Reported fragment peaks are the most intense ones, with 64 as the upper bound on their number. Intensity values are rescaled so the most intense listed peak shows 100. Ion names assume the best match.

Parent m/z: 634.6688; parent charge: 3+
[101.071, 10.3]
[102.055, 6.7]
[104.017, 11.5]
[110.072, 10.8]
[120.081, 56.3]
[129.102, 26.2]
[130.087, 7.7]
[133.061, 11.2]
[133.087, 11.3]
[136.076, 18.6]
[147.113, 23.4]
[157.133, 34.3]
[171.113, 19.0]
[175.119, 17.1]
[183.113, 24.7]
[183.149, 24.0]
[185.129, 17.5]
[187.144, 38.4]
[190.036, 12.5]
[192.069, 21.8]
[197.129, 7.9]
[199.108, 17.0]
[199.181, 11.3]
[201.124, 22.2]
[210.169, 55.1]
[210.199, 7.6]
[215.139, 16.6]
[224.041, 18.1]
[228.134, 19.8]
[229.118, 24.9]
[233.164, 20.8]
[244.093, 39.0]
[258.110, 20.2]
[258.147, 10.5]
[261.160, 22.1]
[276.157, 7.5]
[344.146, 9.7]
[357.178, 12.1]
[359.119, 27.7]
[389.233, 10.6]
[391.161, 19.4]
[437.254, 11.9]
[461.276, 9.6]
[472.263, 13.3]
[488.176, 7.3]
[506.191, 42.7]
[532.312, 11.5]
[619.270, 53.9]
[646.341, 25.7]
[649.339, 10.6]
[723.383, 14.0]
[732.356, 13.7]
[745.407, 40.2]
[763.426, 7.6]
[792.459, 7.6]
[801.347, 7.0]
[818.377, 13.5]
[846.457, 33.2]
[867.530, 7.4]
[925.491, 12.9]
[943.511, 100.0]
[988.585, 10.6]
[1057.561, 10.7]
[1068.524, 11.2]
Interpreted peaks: nothing assigned
ID: no peptide assigned
Precursor neutral mass: 1900.985 Da

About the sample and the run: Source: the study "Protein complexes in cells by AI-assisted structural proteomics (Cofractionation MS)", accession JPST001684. Biological source: Bacillus subtilis subsp. subtilis str. 168. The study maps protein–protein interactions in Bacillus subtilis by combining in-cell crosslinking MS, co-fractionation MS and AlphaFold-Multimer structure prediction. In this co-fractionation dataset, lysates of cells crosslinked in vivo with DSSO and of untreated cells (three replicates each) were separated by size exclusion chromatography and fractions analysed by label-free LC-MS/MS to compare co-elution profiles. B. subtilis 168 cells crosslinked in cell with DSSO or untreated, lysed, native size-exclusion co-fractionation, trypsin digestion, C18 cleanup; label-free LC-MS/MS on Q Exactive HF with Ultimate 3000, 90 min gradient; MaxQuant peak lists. Sample conditions: strain: 168. Digest: trypsin.